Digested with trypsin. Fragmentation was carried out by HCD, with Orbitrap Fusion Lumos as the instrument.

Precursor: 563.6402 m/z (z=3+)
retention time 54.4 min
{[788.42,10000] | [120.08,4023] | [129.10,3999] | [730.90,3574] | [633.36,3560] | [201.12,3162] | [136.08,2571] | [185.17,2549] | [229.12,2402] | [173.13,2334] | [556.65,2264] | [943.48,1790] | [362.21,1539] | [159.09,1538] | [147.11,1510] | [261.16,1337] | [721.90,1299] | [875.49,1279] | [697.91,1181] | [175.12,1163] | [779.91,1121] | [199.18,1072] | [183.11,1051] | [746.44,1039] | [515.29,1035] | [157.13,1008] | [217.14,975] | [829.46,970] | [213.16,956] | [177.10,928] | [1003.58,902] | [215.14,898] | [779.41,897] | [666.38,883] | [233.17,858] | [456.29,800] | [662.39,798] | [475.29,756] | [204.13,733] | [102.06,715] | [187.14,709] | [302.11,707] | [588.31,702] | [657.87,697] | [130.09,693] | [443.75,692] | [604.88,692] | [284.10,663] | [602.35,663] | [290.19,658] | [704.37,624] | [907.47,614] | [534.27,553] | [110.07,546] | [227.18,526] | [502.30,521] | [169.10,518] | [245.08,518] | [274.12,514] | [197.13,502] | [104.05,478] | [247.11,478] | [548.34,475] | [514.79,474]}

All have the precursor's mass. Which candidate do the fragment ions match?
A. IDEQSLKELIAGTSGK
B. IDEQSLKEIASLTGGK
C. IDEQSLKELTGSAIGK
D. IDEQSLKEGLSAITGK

Selected: B, IDEQSLKEIASLTGGK. For the b and y ions, the match counts are 13 for A, 16 for B, 14 for C and 12 for D.

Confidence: almost certain
Assignments:
E immonium: 102.06
y1-H2O: 129.10
y1-NH3: 130.09
y1: 147.11
internal LT-CO: 187.14
internal LT-H2O: 197.13
a2: 201.12
y2: 204.13
internal LT: 215.14
b2: 229.12
internal DE: 245.08
y3: 261.16
y4: 362.21
y5: 475.29
y10++: 502.30
y12++: 602.35
y7: 633.36
y13-NH3++: 657.87
y13++: 666.38
y14-H2O++: 721.90
y14++: 730.90
y8: 746.44
y15-H2O++: 779.41
y15-H2O++ isotope: 779.91
y15++: 788.42
y9: 875.49
b8: 943.48
y10: 1003.58